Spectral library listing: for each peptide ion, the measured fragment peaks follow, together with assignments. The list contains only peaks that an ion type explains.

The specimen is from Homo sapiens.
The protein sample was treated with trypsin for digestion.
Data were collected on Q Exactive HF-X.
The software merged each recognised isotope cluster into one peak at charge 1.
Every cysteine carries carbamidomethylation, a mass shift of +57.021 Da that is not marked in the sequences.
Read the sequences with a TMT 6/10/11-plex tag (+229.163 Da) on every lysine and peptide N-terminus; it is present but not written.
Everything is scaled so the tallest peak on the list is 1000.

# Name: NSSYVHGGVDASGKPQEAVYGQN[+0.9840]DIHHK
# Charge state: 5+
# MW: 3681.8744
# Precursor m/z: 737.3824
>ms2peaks
#1 101.071:25 "Q immonium"
#2 110.072:1000 "H immonium"
#3 136.076:144 "Y immonium"
#4 186.088:23 "internal-GQ"
#5 195.088:71 "internal-HG"
#6 226.119:47 "internal-PQ"
#7 230.171:329 "intact tag"
#8 251.151:59 "internal-IH"
#9 252.110:31 "internal-HGG"
#10 275.126:22 "internal-HH"
#11 329.146:18 "internal-QEA"
#12 344.214:21 "b1"
#13 351.178:18 "internal-VHGG"
#14 355.162:60 "internal-PQE"
#15 366.178:20 "internal-DIH"
#16 376.277:384 "y1"
#17 415.288:21 "internal-GK"
#18 416.142:18 "internal-GQN[+0.9840]D"
#19 426.199:60 "internal-PQEA"
#20 431.246:25 "b2"
#21 500.268:33 "b3-18"
#22 502.320:24 "internal-SGK"
#23 513.336:835 "y2"
#24 518.279:132 "b3"
#25 525.269:27 "internal-PQEAV"
#26 573.359:26 "internal-ASGK"
#27 650.395:445 "y3"
#28 653.347:100 "a4"
#29 663.334:42 "b4-18"
#30 681.342:471 "b4"
#31 752.417:90 "a5"
#32 763.480:210 "y4"
#33 780.412:394 "b5"
#34 878.506:165 "y5"
#35 889.476:28 "a6"
#36 917.470:189 "b6"
#37 974.491:157 "b7"
#38 993.535:159 "y6"
#39 1031.514:235 "b8"
#40 1102.587:92 "a9"
#41 1104.566:40 "y7-17"
#42 1113.576:30 "b18-17^2"
#43 1121.594:17 "y7"
#44 1130.583:74 "b9"
#45 1178.615:128 "y8"
#46 1245.609:178 "b10"
#47 1316.646:53 "b11"
#48 1326.686:16 "y20^2"
#49 1341.678:152 "y9"
#50 1403.680:34 "b12"
#51 1440.750:31 "y10"
#52 1511.785:25 "y11"
#53 1789.965:31 "a14"
#54 1799.946:18 "b14-18"
#55 1817.960:216 "b14"
#56 1865.944:70 "y14"
#57 2043.071:22 "b16"
#58 2172.115:124 "b17"
#59 2225.138:16 "b18-18"
#60 2243.152:225 "b18"
#61 2367.249:38 "y17"
#62 2421.273:18 "y18-17"
#63 2438.292:57 "y18"
#64 2505.289:33 "b20"
#65 2553.318:65 "y19"
#66 2652.384:19 "y20"
#67 2709.410:49 "y21"
#68 2749.399:47 "y22-17"
#69 2766.432:143 "y22"
#70 2903.490:153 "y23"
#71 2920.426:70 "b24"
//
Posterior probability: 99%